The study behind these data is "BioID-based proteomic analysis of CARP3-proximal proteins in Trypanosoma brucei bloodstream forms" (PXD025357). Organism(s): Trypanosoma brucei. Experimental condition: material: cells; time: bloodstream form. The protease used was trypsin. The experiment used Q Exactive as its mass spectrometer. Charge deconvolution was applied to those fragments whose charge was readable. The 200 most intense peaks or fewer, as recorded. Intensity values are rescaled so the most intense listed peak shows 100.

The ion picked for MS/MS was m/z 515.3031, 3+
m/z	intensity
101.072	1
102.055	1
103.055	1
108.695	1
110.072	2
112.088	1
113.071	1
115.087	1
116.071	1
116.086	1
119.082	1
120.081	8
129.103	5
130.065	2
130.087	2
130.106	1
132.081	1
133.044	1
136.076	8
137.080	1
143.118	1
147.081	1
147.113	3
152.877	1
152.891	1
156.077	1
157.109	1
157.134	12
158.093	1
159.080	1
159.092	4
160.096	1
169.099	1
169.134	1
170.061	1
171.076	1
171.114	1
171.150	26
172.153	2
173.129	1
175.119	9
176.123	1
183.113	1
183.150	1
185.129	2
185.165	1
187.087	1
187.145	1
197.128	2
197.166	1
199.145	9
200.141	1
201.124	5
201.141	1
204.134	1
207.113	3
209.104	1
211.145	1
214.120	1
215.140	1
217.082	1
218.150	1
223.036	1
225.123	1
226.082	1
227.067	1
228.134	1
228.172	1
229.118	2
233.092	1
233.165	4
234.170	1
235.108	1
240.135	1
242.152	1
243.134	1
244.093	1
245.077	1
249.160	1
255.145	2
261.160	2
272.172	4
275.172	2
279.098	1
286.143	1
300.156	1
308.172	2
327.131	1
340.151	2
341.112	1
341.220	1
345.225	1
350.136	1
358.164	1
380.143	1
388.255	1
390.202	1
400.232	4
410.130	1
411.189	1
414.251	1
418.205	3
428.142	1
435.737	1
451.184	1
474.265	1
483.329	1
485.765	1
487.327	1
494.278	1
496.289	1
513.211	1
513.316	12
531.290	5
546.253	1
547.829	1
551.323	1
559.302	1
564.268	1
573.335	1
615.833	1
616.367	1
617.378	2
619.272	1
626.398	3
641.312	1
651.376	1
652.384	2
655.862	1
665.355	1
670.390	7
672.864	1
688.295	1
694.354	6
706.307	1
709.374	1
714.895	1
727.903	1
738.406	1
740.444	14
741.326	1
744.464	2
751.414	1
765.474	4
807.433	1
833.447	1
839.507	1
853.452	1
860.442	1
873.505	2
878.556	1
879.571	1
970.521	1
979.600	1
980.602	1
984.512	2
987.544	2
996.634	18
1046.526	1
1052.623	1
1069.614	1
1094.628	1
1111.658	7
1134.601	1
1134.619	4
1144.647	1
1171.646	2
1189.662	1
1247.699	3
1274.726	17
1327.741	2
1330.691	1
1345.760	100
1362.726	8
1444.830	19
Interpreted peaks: 101.072 (imm Q), 112.088 (imm R-NH3), 136.076 (imm Y), 137.080 (imm Y iso1), 143.118 (internal VA-CO), 157.109 (y1-H2O), 158.093 (y1-NH3), 171.114 (internal VA), 171.150 (a2), 172.153 (a2 iso1), 175.119 (y1), 176.123 (y1 iso1), 183.150 (internal PL-CO), 187.145 (internal TL-CO), 197.128 (internal TL-H2O), 199.145 (b2), 207.113 (internal AY-CO), 211.145 (internal PL), 215.140 (internal TL), 217.082 (internal DT), 235.108 (internal AY), 242.152 (internal LQ), 279.098 (internal YD), 350.136 (internal AYD), 451.184 (internal AYDT), 496.289 (y4-NH3), 513.316 (y4), 652.384 (y5-NH3), 765.474 (y6-NH3), 878.556 (y7-NH3), 979.600 (y8-NH3), 996.634 (y8), 1094.628 (y9-NH3), 1111.658 (y9), 1274.726 (y10), 1327.741 (y11-H2O), 1345.760 (y11), 1444.830 (y12)
Top hit: VVAYDTLLRPLQR, very strong
Chemical formula: C70H118N20O19 | Calculated monoisotopic mass: 1542.8882 Da | Explained intensity: 59% | Bond coverage: 7 of 12 | Source protein: Archaic translocase outer mitochondrial membrane 40 (Tb09.211.1240, Q38E31) | Position in protein: 67-79